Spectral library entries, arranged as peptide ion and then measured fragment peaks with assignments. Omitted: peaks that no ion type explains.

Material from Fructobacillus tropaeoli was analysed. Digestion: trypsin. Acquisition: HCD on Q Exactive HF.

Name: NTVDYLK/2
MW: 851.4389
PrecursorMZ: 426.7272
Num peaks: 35
72.081 51 imm V
74.061 40 imm T
84.081 72 imm K-17
86.097 100 imm L/I
87.056 92 a1
88.040 44 imm D
101.108 5 imm K
129.102 68 y1-18
130.086 60 y1-17
136.076 73 imm Y
147.113 98 y1
173.129 20 internal TV-28
183.113 35 internal TV-18
188.103 56 a2
198.088 14 b2-18
201.124 6 internal TV
215.102 7 internal VD
216.098 23 b2
242.185 6 y2-18
249.160 12 internal YL-28
251.102 9 internal DY-28
260.196 41 y2
277.155 4 internal YL
279.097 25 internal DY
297.156 4 b3-18
298.138 5 b3-17
316.149 7 internal TVD
378.166 25 internal VDY
412.180 5 b4-18
413.171 7 b4-17
423.259 41 y3
520.277 3 y4-18
538.287 70 y4
637.358 27 y5
738.395 4 y6
Chance of being right: 0.99

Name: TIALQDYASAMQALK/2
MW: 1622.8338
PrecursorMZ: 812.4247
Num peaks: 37
60.045 2 imm S
74.061 5 a1
84.045 8 imm Q-17
84.081 5 imm K-17
86.097 45 imm L/I
101.071 20 imm Q
104.052 2 imm M
129.102 6 y1-18
130.086 5 y1-17
136.076 8 imm Y
147.112 12 y1
157.133 19 internal IA-28
185.128 17 internal IA
187.144 100 a2
197.128 2 b2-18
215.139 72 b2
235.106 2 internal YA
242.149 5 internal LQ
244.092 10 internal QD
260.196 6 y2
268.164 5 b3-18
286.176 73 b3
313.186 6 internal ALQ
331.142 3 internal AMQ
331.235 8 y3
350.136 2 internal DYA
357.175 7 internal LQD
371.263 6 a4
381.249 2 b4-18
399.260 7 b4
407.155 2 internal QDY
428.214 4 internal ALQD
442.264 2 y4-17
459.294 9 y4
590.330 7 y5
661.368 5 y6
748.396 7 y7
Chance of being right: 0.99

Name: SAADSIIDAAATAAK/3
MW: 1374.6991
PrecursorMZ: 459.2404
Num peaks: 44
60.045 4 a1
84.081 3 imm K-17
86.097 100 imm L/I
88.040 4 imm D
115.087 3 internal AA-28
129.103 4 y1-18
130.086 2 y1-17
131.081 15 a2
141.066 1 b2-18
143.082 3 internal AA
147.113 5 y1
155.081 1 internal AT-18
159.076 16 b2
173.092 2 internal AT
187.072 6 internal AD
200.140 2 y2-18
201.123 4 y2-17
203.066 2 internal DS
212.102 1 b3-18
218.150 8 y2
226.118 3 internal AAT-18
229.118 6 internal ID
230.113 3 b3
244.130 2 internal AAT
256.092 3 internal ADS-18
258.109 5 internal AAD
274.102 4 internal ADS
289.187 5 y3
315.166 2 internal AAAT
327.131 2 b4-18
329.147 2 internal DAAA
345.140 5 b4
390.234 8 y4
414.160 6 b5-18
432.172 5 b5
443.262 1 y5-18
461.271 10 y5
517.264 2 a6
527.247 5 b6-18
532.308 9 y6
545.258 3 b6
603.347 6 y7
700.362 1 y8-18
718.374 8 y8
Chance of being right: 0.99